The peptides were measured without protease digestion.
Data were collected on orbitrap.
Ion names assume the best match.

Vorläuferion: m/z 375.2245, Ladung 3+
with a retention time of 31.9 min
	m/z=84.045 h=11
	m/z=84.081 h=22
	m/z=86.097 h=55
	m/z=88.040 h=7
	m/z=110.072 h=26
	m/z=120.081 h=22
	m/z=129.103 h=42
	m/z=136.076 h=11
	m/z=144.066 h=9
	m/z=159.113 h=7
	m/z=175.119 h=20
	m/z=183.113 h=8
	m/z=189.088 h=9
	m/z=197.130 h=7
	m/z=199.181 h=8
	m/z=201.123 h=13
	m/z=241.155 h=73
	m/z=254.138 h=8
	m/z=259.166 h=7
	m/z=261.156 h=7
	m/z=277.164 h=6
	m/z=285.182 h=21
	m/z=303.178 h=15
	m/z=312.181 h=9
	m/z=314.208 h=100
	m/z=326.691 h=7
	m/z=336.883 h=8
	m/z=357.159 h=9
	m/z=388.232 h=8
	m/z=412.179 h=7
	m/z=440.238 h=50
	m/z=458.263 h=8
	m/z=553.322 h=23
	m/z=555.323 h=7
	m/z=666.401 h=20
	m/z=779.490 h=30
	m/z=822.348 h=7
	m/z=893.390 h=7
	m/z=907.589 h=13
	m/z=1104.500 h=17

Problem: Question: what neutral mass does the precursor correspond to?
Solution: 1122.652 Da, where the mass equals 3 times (m/z − 1.00728).

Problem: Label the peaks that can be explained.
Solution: 175.119: y1 +R, 303.178: y2 +Q, 553.322: y4 +HL, 277.164: y4++, 666.401: y5 +L, 779.490: y6 +I, 907.589: y7 +K, 458.263: b4, 189.088: a2, 84.045: immonium E-H2O, 84.081: immonium K-NH3, 86.097: immonium L/I, 110.072: immonium H

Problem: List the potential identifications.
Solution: ESKILHLQR
Confidence: strong